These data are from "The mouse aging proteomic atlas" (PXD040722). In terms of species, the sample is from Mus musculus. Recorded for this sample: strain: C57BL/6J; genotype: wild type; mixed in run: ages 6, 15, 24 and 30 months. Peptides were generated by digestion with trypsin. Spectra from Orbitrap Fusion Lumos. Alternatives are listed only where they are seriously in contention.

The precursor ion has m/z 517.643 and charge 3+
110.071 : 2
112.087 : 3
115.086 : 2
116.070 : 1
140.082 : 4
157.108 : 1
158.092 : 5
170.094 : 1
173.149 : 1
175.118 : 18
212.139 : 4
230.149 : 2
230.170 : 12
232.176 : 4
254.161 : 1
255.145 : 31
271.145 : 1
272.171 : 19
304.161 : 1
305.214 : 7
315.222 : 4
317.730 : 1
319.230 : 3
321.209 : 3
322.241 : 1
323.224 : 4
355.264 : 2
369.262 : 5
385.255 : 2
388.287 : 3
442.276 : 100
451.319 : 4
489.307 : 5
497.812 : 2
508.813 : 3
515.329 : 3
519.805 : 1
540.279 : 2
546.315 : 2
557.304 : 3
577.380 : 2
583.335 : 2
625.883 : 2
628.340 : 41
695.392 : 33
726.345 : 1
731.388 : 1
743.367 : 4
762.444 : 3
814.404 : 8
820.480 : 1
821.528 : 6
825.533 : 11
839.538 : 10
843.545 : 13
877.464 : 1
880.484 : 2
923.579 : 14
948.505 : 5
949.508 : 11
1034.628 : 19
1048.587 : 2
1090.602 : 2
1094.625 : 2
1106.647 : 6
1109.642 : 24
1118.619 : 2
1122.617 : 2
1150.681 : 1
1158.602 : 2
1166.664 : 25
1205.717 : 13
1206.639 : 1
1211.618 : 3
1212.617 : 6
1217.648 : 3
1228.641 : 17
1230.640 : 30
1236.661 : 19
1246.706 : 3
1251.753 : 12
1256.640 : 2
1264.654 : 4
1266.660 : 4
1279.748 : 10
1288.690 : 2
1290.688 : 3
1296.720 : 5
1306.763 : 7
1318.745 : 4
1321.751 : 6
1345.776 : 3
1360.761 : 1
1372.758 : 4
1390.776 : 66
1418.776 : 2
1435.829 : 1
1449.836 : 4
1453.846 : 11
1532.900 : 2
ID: (tmtpro)-K(tmtpro)ADADGIPR
Confidence in the match: high, 99%
Mods: a TMTpro tag on the N-terminus and a TMTpro tag on K1
Calculated monoisotopic mass: 1549.9073 Da
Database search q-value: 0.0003
From protein: Mitochondrial translation release factor in rescue (Mtrfr, Q80VP5)
Protein positions: 172-180
Species: Mus musculus
Residues whose order the peaks leave open: none
Ion assignments:
175.12 → y1
272.17 → y2
385.26 → y3
442.28 → y4
557.30 → y5
628.34 → y6
743.37 → y7
814.40 → y8
369.26 → b1^2
923.58 → b3
497.81 → b4^2
1109.64 → b5
1166.66 → b6
1279.75 → b7
157.11 → y1-H2O
158.09 → y1-NH3
254.16 → y2-H2O
255.15 → y2-NH3
540.28 → y5-NH3
726.35 → y7-NH3
546.32 → b5-H2O^2
1251.75 → a7
112.09 → imm R-NH3
305.21 → intact tag